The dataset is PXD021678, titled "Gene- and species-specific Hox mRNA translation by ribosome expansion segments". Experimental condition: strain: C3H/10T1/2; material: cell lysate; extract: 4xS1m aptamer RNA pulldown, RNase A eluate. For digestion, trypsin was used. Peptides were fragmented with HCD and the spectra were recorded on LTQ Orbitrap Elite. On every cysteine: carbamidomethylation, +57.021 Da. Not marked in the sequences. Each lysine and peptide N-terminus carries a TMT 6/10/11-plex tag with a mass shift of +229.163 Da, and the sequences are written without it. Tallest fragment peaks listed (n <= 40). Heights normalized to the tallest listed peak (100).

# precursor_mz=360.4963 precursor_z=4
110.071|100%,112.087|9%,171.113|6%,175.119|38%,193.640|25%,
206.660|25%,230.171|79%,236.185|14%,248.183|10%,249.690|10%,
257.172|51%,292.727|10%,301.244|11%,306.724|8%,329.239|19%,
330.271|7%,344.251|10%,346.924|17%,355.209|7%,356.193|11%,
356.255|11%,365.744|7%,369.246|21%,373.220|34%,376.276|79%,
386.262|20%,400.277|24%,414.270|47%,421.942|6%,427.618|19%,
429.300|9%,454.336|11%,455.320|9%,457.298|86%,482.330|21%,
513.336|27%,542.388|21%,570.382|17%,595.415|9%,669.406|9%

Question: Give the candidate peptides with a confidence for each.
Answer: RILPKPTR
P(correct): 99%
Lower-ranked matches: none

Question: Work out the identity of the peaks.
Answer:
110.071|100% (none),112.087|9% (Imm-R-NH3),171.113|6% (none),175.119|38% (y(1)),193.640|25% (b(1)++),
206.660|25% (none),230.171|79% (whole tag),236.185|14% (none),248.183|10% (none),249.690|10% (none),
257.172|51% (none),292.727|10% (none),301.244|11% (none),306.724|8% (b(3)++),329.239|19% (none),
330.271|7% (none),344.251|10% (none),346.924|17% (none),355.209|7% (y(3)-H2O),356.193|11% (y(3)-NH3),
356.255|11% (b(5)+++),365.744|7% (y(4)++),369.246|21% (none),373.220|34% (y(3)),376.276|79% (none),
386.262|20% (none),400.277|24% (none),414.270|47% (y(5)++),421.942|6% (none),427.618|19% (none),
429.300|9% (none),454.336|11% (none),455.320|9% (none),457.298|86% (none),482.330|21% (b(2)-NH3),
513.336|27% (none),542.388|21% (none),570.382|17% (none),595.415|9% (b(3)-NH3),669.406|9% (none)

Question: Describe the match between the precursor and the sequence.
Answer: By calculation the m/z is 360.4960, which means an error of +0.8 ppm.

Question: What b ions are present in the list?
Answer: b1, b3 and b5.